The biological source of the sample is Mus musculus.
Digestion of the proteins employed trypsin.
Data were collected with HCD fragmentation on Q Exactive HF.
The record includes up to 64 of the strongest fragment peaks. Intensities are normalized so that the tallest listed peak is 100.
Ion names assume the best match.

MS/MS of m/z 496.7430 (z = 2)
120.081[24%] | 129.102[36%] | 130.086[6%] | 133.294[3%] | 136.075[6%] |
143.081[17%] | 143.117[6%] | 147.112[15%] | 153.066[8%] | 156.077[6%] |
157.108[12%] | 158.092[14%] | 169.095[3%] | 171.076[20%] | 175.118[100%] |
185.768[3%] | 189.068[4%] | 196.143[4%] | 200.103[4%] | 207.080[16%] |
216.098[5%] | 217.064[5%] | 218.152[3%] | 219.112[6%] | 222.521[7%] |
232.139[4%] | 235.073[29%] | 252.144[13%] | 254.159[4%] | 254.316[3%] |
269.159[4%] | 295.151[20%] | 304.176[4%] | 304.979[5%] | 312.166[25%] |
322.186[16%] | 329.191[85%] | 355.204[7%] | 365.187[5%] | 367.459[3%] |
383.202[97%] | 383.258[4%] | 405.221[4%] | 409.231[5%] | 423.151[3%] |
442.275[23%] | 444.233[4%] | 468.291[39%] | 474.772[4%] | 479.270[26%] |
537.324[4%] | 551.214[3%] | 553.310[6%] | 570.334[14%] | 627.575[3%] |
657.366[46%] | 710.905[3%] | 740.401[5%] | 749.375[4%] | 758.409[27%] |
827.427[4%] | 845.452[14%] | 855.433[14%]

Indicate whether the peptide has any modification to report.
Yes, record oxidation on M1.

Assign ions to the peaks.
175.118 -> y1; 329.191 -> y3; 657.366 -> y6; 235.073 -> b2; 758.409 -> y7; 312.166 -> y3-17; 442.275 -> y4; 171.076 -> b2-64; 207.080 -> a2; 570.334 -> y5; 158.092 -> y1-17; 845.452 -> y8; 157.108 -> y1-18; 553.310 -> y5-17; 216.098 -> int SQ; 740.401 -> y7-18; 217.064 -> b2-18; 827.427 -> y8-18; 232.139 -> y2; 423.151 -> b4; 551.214 -> b5

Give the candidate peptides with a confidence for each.
1. M[Oxidation]STSQIPGR (99%)